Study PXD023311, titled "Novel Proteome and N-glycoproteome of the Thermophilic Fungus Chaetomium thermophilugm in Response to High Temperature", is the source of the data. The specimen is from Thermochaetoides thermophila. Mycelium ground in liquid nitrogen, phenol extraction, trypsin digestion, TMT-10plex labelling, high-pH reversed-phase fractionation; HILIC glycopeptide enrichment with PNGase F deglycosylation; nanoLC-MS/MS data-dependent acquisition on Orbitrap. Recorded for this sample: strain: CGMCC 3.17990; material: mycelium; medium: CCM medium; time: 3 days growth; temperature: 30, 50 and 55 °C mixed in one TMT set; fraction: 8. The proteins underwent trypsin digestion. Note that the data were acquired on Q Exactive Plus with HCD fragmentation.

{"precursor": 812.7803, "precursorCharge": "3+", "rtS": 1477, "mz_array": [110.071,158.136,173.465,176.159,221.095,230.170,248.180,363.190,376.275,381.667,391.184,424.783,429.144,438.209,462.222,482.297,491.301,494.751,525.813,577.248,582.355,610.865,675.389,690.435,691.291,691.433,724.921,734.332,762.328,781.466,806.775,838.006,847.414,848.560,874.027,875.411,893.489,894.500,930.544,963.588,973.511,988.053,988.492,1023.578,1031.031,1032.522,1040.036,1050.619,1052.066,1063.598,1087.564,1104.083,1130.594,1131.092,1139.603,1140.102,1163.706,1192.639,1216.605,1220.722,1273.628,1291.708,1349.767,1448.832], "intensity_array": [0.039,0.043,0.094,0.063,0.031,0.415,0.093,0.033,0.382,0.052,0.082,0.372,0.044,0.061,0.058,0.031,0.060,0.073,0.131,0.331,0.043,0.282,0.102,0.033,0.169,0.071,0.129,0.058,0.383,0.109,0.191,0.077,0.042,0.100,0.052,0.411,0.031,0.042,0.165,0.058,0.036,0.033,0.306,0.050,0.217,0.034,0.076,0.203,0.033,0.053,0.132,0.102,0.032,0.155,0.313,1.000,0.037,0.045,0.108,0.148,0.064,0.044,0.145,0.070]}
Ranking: none found
Observed mass: 2435.319 Da